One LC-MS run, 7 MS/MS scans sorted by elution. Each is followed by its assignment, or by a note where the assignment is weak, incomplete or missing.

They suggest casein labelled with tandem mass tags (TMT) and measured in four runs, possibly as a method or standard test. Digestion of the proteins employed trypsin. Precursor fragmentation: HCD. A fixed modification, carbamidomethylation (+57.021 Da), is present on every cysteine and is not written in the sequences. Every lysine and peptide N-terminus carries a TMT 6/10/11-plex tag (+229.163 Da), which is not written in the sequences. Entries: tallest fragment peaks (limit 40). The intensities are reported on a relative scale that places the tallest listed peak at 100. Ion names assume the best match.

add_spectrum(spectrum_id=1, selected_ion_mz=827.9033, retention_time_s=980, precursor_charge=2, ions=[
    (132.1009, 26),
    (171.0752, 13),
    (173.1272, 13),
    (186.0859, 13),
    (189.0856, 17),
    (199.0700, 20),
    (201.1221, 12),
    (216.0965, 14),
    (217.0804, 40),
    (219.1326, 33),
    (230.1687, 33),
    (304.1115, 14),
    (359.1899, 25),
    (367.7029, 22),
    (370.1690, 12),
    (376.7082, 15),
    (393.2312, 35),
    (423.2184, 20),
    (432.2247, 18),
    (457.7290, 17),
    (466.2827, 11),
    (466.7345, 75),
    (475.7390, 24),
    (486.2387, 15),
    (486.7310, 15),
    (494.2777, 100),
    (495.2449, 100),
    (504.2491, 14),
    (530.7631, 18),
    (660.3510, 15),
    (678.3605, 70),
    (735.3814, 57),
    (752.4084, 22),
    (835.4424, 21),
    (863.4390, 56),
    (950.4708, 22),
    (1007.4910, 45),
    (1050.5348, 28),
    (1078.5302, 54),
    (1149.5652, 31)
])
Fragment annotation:
ion	m/z
y1	132.1009
GQ internal	186.0859
SE-CO internal	189.0856
SE-H2O internal	199.0700
y2-H2O	201.1221
QS internal	216.0965
SE internal	217.0804
y2	219.1326
cleaved tag	230.1687
SES internal	304.1115
PSGQ internal	370.1690
b1	393.2312
a2	466.2827
b2	494.2777
b4-H2O	660.3510
b4	678.3605
b5	735.3814
a6	835.4424
b6	863.4390
b7	950.4708
b8	1007.4910
a9	1050.5348
b9	1078.5302
b10	1149.5652
Interpretation: YTPSGQSGAAASESL
Certainty: 99%

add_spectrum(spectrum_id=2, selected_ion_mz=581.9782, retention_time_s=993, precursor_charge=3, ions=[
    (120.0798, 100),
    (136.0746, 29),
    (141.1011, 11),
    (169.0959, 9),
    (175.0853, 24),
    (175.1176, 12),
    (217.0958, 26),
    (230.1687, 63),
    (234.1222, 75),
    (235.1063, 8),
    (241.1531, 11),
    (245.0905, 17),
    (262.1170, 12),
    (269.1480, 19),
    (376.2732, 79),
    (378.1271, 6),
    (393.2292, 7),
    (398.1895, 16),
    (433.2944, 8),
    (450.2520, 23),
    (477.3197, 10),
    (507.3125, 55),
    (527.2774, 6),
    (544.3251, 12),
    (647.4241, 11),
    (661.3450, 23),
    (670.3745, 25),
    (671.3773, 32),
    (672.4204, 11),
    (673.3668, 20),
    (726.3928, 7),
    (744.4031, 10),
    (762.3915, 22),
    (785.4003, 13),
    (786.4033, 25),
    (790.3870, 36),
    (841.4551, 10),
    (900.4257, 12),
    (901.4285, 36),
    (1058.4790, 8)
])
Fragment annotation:
ion	m/z
immonium Y	136.0746
cleaved tag	230.1687
y1	376.2732
b1	393.2292
y2	433.2944
b2	450.2520
y3	544.3251
b4	661.3450
y4	673.3668
y5-H2O	726.3928
y5	744.4031
a5	762.3915
b5	790.3870
y6	841.4551
Interpretation: YGPNELPAEE(-18.01)GK
Certainty: 55%
Lower-ranked matches: YGPNELPAE(-18.01)EGK 35%
Too few site-determining ions to place the modification firmly.

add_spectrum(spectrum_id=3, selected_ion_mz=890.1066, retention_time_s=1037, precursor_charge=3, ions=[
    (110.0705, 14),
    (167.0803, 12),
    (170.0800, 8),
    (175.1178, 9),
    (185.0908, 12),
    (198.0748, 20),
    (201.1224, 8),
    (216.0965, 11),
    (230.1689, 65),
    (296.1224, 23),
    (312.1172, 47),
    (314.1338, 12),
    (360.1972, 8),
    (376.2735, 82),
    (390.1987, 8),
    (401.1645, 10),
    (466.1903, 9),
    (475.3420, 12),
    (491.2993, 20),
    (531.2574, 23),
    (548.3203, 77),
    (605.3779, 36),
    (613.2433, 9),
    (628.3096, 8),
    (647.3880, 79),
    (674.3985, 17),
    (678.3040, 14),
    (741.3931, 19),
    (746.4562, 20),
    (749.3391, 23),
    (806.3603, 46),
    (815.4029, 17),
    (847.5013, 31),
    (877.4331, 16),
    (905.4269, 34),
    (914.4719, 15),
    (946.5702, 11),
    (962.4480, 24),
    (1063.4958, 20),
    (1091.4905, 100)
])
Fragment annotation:
ion	m/z
PS-H2O internal	167.0803
PS internal	185.0908
VT internal	201.1224
SAG internal	216.0965
cleaved tag	230.1689
EPS-H2O internal	296.1224
EPS internal	314.1338
y1	376.2735
b1	390.1987
PSES internal	401.1645
y2	491.2993
y3	548.3203
y4	647.3880
b4	678.3040
y5	746.4562
b5	749.3391
b6	806.3603
y6	847.5013
a7	877.4331
b7	905.4269
y7	946.5702
b8	962.4480
a9	1063.4958
b9	1091.4905
Interpretation: CSNSAGVGEPSESTEVTVVGDK with an M+1 precursor
Certainty: 99%

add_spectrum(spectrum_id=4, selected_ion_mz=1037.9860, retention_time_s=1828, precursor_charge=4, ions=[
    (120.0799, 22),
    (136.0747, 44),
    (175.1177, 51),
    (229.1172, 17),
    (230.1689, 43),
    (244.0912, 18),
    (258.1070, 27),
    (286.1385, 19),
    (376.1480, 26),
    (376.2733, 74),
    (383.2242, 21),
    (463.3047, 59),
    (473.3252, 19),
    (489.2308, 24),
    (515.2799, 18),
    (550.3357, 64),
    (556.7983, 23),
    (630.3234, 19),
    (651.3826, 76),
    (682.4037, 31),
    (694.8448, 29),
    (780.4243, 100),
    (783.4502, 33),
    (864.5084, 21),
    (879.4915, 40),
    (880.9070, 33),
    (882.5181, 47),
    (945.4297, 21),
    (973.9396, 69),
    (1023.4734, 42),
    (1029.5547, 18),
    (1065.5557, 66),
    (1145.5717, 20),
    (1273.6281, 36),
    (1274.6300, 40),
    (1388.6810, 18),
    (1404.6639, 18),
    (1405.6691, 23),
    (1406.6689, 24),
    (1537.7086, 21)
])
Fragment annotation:
ion	m/z
immonium Y	136.0747
EV internal	229.1172
cleaved tag	230.1689
NE internal	244.0912
EQ internal	258.1070
EGV internal	286.1385
y1	376.2733
b5-H2O++	383.2242
y2	463.3047
b7++	515.2799
y3	550.3357
b8-H2O++	556.7983
b9++	630.3234
y4	651.3826
b4	682.4037
b10++	694.8448
y5	780.4243
b5	783.4502
b6-H2O	864.5084
y6	879.4915
b13++	880.9070
b6	882.5181
b14++	945.4297
b15++	973.9396
b16++	1023.4734
b7	1029.5547
y8	1065.5557
b10	1388.6810
Interpretation: THTLTVM(+15.99)TEEQEDEGVYTCVATNEVGEVETSSK with an M+1 precursor
Certainty: 65%
Lower-ranked matches: THTLTVM(+15.99)TEEQEDEGVYTCVATN(+0.98)EVGEVETSSK 35%
Either deamidation, or the instrument picked a heavier isotope.

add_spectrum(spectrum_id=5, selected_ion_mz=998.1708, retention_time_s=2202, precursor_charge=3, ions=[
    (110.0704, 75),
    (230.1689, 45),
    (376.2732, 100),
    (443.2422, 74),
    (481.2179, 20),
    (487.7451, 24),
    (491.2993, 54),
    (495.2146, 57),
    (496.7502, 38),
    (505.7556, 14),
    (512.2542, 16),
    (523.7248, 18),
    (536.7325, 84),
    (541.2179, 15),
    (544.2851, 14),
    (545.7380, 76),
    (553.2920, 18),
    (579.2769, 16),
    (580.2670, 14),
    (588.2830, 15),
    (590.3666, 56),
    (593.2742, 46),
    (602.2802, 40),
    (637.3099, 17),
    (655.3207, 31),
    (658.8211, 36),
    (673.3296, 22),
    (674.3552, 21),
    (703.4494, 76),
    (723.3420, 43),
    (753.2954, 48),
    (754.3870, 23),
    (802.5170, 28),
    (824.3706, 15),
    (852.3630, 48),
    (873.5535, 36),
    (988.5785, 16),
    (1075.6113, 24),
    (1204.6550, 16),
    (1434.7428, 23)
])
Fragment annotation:
ion	m/z
immonium H	110.0704
cleaved tag	230.1689
y1	376.2732
b3-H3PO4	443.2422
y2	491.2993
b7++	495.2146
b8-H3PO4++	496.7502
b8-H2O++	536.7325
b3	541.2179
b8++	545.7380
b9-H3PO4++	553.2920
y3	590.3666
b9-H2O++	593.2742
b9++	602.2802
b5-H3PO4	655.3207
b10++	658.8211
b11-H3PO4++	674.3552
y4	703.4494
b11++	723.3420
b5	753.2954
b6-H3PO4	754.3870
y5	802.5170
a6	824.3706
b6	852.3630
y6	873.5535
y7	988.5785
y8	1075.6113
y9	1204.6550
y11	1434.7428
Interpretation: GSS(+79.97)PDVHTLLEITEESDAVLVDK
Certainty: 75%
Lower-ranked matches: GS(+79.97)SPDVHTLLEITEESDAVLVDK 20%
Too few site-determining ions to place the modification firmly.

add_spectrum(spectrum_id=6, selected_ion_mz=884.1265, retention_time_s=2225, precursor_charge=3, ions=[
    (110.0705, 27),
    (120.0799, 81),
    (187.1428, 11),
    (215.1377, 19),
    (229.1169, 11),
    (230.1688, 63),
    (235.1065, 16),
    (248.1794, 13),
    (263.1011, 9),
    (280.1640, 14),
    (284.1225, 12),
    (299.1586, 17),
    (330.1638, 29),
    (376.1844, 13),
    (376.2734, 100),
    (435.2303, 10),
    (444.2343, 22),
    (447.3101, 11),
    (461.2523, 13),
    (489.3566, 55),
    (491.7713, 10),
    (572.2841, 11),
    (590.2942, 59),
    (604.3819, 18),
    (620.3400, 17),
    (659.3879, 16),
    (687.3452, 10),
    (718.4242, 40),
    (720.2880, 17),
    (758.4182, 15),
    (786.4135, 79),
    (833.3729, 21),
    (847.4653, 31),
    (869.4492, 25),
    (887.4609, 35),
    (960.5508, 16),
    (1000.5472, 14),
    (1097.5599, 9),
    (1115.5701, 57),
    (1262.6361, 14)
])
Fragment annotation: none made
Interpretation: no peptide assigned

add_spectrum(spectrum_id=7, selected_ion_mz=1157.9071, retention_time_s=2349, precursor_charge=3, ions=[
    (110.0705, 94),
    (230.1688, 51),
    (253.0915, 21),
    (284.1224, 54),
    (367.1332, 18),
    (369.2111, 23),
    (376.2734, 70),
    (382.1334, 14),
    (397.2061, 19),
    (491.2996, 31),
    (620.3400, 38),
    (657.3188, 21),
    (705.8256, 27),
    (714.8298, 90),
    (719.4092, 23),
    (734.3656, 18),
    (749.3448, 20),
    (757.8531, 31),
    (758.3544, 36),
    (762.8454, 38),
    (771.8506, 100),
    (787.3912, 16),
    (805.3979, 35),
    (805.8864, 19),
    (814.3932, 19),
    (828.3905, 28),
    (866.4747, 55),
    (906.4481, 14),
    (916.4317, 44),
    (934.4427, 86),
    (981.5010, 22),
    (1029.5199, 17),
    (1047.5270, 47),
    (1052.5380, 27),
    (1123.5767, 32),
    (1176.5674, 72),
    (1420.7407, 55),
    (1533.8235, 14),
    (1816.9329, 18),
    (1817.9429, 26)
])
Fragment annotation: none made
Interpretation: no reliable match